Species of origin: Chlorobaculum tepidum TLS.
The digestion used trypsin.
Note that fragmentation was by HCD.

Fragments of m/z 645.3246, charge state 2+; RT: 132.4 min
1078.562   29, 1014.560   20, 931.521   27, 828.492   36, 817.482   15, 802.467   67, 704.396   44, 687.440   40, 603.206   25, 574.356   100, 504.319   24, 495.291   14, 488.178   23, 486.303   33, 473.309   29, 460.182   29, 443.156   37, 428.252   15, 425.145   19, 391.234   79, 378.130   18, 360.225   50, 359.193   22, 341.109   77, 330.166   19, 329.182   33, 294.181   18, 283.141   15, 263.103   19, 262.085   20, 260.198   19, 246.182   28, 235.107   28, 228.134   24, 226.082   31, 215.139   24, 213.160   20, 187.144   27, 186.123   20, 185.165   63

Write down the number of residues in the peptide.
It contains 11 residues.

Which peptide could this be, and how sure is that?
[-17.0265]-QNDFDITINVK, 0.99

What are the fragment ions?
  246.182 y2 +VK
  360.225 y3 +N
  473.309 y4 +I
  574.356 y5 +T
  687.440 y6 +I
  802.467 y7 +D
  226.082 b2 +[-17.0265]-QN
  341.109 b3 +D
  488.178 b4 +F
  603.206 b5 +D
  931.521 y8-H2O
  460.182 a4
  329.182 internal TIN
  330.166 internal DIT
  378.130 internal DFD
  428.252 internal TINV

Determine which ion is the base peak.
At m/z 574.356: y5, corresponding to the last 5 residues (TINVK), charge 1+.

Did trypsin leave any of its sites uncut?
None.

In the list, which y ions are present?
y2, y3, y4, y5, y6 and y7.

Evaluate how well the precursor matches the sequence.
Using the theoretical m/z of 645.3222, one obtains an error of +3.7 ppm.